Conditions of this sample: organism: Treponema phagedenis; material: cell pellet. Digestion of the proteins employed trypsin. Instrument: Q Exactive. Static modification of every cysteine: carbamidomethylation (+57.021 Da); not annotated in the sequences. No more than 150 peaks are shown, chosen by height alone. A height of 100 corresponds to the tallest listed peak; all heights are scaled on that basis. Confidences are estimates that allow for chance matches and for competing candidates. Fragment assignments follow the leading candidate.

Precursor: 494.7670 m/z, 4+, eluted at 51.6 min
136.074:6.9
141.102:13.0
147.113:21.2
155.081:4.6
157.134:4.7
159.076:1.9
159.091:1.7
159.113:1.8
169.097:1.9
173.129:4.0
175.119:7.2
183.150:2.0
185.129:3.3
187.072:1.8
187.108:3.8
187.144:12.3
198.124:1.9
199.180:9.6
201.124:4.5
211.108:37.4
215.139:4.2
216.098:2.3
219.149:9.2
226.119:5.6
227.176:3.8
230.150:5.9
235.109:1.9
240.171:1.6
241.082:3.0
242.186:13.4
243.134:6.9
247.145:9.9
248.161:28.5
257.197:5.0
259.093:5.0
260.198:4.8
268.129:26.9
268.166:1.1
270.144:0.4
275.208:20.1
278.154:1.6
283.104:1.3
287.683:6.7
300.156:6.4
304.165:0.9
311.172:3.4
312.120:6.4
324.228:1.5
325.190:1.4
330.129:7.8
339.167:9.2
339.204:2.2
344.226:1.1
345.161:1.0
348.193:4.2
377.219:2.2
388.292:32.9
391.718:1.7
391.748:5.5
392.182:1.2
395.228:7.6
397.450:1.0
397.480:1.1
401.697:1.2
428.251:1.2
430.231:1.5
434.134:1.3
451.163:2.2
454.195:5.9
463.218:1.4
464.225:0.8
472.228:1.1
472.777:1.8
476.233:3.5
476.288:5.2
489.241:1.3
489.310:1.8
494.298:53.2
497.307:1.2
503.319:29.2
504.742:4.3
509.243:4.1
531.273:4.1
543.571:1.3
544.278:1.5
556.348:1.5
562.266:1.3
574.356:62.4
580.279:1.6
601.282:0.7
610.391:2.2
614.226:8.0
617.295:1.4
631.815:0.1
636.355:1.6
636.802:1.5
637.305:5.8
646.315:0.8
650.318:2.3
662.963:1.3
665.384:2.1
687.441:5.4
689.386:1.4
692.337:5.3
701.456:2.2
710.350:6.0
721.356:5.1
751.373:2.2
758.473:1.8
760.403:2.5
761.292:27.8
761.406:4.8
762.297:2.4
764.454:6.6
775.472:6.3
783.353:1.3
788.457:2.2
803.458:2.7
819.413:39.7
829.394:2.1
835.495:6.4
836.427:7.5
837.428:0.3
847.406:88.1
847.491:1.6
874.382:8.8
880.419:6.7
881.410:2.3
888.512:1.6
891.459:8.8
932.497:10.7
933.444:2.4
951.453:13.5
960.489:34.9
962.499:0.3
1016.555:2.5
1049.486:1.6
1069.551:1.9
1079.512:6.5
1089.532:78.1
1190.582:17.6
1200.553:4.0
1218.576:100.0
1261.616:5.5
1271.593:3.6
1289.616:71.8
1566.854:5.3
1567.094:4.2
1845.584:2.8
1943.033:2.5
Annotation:
y1 +K 147.113
y2 +K 275.208
y3 +L 388.292
y4 +D 503.319
y5 +A 574.356
y5++ 287.683
y6 +I 687.441
y6++ 344.226
y7 +A 758.473
y9 +EE 1016.555
y10+++ +I 377.219
b2 +IN(-nh3) 211.108
b3 +G 268.129
b4 +A 339.167
b5 +D 454.195
b7 +KQ 710.350
b8 +H 847.406
b9 +I 960.489
b10 +E 1089.532
b11 +E 1218.576
b12 +A 1289.616
y2-H2O 257.197
y5-H2O 556.348
b7-H2O 692.337
b8-H2O 829.394
b11-NH3++ 601.282
b12-H2O 1271.593
b12-NH3++ 636.802
a4 311.172
a8 819.413
a9 932.497
a11 1190.582
a12 1261.616
int. AI-CO 157.134
int. AD-CO 159.076
int. AI 185.129
int. AD 187.072
int. IE-CO 215.139
int. EE-H2O 241.082
int. LK 242.186
int. IE 243.134
int. EE 259.093
int. IAD 300.156
int. EEA-H2O 312.120
int. EEA 330.129
int. ADLK 428.251
int. DKQH 509.243
Best hit: IN(-nh3)GADKQHIEEAIADLKK
Probability correct: 75%
Observed mass: 1975.039 Da